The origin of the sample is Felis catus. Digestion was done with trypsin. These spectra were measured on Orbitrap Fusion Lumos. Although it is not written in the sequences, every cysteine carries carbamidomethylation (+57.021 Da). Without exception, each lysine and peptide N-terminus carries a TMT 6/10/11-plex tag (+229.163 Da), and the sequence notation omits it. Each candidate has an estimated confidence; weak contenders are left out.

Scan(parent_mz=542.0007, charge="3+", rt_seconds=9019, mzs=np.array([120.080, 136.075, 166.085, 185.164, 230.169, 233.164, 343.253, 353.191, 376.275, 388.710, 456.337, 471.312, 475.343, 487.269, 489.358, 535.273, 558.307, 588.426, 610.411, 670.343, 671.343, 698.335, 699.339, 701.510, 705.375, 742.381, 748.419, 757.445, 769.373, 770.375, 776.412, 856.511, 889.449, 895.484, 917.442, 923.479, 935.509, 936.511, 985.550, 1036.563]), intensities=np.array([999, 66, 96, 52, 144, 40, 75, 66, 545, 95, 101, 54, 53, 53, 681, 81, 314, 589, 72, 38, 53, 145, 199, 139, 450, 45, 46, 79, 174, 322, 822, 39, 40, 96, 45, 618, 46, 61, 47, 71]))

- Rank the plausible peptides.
  GEAAFAFIVLK
How sure: high, 99%
Alternatives: none close

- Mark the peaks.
  120.080 immonium F | 230.169 tag ion | 376.275 y1+ | 487.269 b3+ | 489.358 y2+ | 558.307 b4+ | 588.426 y3+ | 701.510 y4+ | 705.375 b5+ | 748.419 a6+ | 776.412 b6+ | 895.484 a7+ | 923.479 b7+ | 1036.563 b8+

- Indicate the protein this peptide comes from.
  Acetyl-coenzyme A synthetase (ACSS1, A0ABI7VY41), residues 652 to 662.

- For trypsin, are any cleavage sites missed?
  It has none.

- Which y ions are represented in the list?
  y1, y2, y3 and y4.